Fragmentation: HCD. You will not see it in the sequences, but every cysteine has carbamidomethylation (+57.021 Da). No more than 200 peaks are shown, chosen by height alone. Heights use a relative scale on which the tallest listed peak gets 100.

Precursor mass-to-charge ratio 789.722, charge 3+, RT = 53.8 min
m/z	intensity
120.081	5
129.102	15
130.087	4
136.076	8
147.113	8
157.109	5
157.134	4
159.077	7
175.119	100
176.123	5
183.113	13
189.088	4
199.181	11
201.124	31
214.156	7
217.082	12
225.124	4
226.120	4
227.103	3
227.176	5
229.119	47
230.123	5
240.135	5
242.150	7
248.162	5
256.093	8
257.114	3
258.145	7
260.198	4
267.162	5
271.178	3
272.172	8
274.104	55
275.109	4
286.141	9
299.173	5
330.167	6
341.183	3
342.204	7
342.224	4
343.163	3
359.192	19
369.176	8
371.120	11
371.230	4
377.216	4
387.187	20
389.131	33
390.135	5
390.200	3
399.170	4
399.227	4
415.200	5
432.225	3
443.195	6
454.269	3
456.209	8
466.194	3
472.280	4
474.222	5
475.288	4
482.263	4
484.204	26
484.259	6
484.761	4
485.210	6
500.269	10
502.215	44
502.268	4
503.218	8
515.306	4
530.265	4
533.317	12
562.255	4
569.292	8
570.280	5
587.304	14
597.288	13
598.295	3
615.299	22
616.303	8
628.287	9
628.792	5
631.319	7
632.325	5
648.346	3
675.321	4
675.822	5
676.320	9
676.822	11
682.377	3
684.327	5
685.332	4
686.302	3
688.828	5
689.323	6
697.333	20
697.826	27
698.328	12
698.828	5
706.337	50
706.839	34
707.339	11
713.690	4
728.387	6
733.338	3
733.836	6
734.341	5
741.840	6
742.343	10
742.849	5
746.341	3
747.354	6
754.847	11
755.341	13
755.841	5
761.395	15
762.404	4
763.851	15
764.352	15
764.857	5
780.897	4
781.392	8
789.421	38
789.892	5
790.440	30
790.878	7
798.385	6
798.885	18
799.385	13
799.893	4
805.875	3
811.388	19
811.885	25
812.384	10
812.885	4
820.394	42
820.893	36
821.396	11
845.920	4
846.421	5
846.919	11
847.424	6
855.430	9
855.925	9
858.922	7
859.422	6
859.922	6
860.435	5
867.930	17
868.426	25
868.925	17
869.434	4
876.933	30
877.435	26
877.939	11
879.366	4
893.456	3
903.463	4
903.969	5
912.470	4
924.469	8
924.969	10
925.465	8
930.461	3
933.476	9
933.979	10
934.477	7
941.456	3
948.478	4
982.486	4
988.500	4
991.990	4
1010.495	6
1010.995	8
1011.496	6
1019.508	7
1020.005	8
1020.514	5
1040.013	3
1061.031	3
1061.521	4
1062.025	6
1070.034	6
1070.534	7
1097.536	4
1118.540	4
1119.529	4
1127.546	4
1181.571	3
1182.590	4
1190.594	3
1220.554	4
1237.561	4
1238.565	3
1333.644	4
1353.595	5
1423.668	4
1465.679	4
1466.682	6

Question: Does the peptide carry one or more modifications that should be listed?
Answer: No modification to report.

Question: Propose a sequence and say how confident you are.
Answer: {"LDTGDIIIDGGNSEYRDTTRR": 0.99}

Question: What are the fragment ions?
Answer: 136.076 (Y immonium), 157.109 (y(1)-H2O), 159.077 (int TG), 175.119 (y(1)), 176.123 (y(1) 13C), 189.088 (int DT-CO), 199.181 (int II-CO), 201.124 (a(2)), 217.082 (int DT), 227.176 (int II), 229.119 (b(2)), 230.123 (b(2) 13C), 256.093 (int DTG-H2O), 267.162 (y(4)²⁺), 274.104 (int DTG), 275.109 (int DTG 13C), 286.141 (int GDI), 330.167 (b(3)), 342.204 (int DII), 343.163 (int IDGG), 359.192 (a(4)), 369.176 (b(4)-H2O), 387.187 (b(4)), 389.131 (int DTGD), 390.135 (int DTGD 13C), 399.227 (int GDII), 474.222 (a(5)), 484.204 (b(5)-H2O), 484.259 (y(7)²⁺), 484.761 (y(7)²⁺ 13C), 485.210 (b(5)-H2O 13C), 502.215 (b(5)), 503.218 (b(5) 13C), 515.306 (y(4)-H2O), 533.317 (y(4)), 587.304 (a(6)), 597.288 (b(6)-H2O), 598.295 (b(6)-H2O 13C), 615.299 (b(6)), 616.303 (b(6) 13C), 631.319 (y(5)-NH3), 632.325 (y(5)-NH3 13C), 648.346 (y(5)), 697.333 (y(12)-H2O²⁺), 697.826 (y(12)-NH3²⁺), 698.328 (y(12)-NH3²⁺ 13C), 698.828 (y(12)-NH3²⁺ 13C2), 706.337 (y(12)²⁺), 706.839 (y(12)²⁺ 13C), 707.339 (y(12)²⁺ 13C2), 713.690 (y(19)³⁺), 728.387 (b(7)), 754.847 (y(13)-H2O²⁺), 755.341 (y(13)-NH3²⁺), 755.841 (y(13)-NH3²⁺ 13C), 763.851 (y(13)²⁺), 764.352 (y(13)²⁺ 13C), 764.857 (y(13)²⁺ 13C2), 811.388 (y(14)-H2O²⁺), 811.885 (y(14)-NH3²⁺), 812.384 (y(14)-NH3²⁺ 13C), 812.885 (y(14)-NH3²⁺ 13C2), 820.394 (y(14)²⁺), 820.893 (y(14)²⁺ 13C), 821.396 (y(14)²⁺ 13C2), 867.930 (y(15)-H2O²⁺), 868.426 (y(15)-NH3²⁺), 868.925 (y(15)-NH3²⁺ 13C), 869.434 (y(15)-NH3²⁺ 13C2), 876.933 (y(15)²⁺), 877.435 (y(15)²⁺ 13C), 877.939 (y(15)²⁺ 13C2), 924.469 (y(16)-H2O²⁺), 924.969 (y(16)-H2O²⁺ 13C), 925.465 (y(16)-H2O²⁺ 13C2), 933.476 (y(16)²⁺), 933.979 (y(16)²⁺ 13C), 934.477 (y(16)²⁺ 13C2), 982.486 (y(17)-NH3²⁺), 1010.495 (y(18)-H2O²⁺), 1010.995 (y(18)-NH3²⁺), 1011.496 (y(18)-NH3²⁺ 13C), 1019.508 (y(18)²⁺), 1020.005 (y(18)²⁺ 13C), 1020.514 (y(18)²⁺ 13C2), 1070.034 (y(19)²⁺), 1070.534 (y(19)²⁺ 13C), 1118.540 (y(20)-H2O²⁺), 1127.546 (y(20)²⁺)